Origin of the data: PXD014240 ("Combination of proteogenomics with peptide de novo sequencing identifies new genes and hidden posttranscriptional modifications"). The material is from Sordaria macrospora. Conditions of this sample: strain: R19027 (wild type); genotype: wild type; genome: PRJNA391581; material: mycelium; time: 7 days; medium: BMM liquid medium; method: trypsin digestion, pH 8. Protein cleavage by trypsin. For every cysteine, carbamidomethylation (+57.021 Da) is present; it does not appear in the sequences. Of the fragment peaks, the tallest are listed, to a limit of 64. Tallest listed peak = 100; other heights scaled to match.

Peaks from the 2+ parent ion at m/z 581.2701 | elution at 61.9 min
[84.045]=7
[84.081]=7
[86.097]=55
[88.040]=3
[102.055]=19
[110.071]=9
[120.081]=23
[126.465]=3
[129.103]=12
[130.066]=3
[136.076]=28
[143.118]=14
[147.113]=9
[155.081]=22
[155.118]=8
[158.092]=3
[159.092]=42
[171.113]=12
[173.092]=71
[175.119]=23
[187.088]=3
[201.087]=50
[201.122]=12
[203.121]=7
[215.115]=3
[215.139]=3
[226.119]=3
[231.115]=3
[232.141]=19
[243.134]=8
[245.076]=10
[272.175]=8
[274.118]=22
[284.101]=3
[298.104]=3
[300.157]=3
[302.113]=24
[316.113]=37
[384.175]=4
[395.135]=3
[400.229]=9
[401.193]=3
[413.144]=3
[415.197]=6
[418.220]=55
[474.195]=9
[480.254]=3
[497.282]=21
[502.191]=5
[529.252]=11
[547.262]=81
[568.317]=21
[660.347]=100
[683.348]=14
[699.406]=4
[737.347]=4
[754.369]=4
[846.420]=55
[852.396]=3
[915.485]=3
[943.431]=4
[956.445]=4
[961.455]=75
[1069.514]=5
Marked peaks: 84.045 = imm E-H2O, 86.097 = imm L/I, 88.040 = imm D, 102.055 = imm E, 158.092 = y1-NH3, 159.092 = imm W, 173.092 = a2, 175.119 = y1, 201.087 = b2, 215.115 = y2-NH3, 215.139 = internal LE-CO, 232.141 = y2, 243.134 = internal LE, 245.076 = internal ED, 274.118 = internal DW-CO, 298.104 = b3-H2O, 302.113 = internal DW, 316.113 = b3, 401.193 = y3-NH3, 415.197 = internal DWL, 418.220 = y3, 502.191 = b4, 529.252 = y4-H2O, 547.262 = y4, 660.347 = y5, 846.420 = y6, 961.455 = y7
Call: AEDWLEWGR
ID confidence: very high
Modified residues: none
Chemical formula: C53H72N14O16
Monoisotopic mass: 1160.5251 Da
Matched intensity: 72%
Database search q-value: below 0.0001
Neutral mass: 1160.526 Da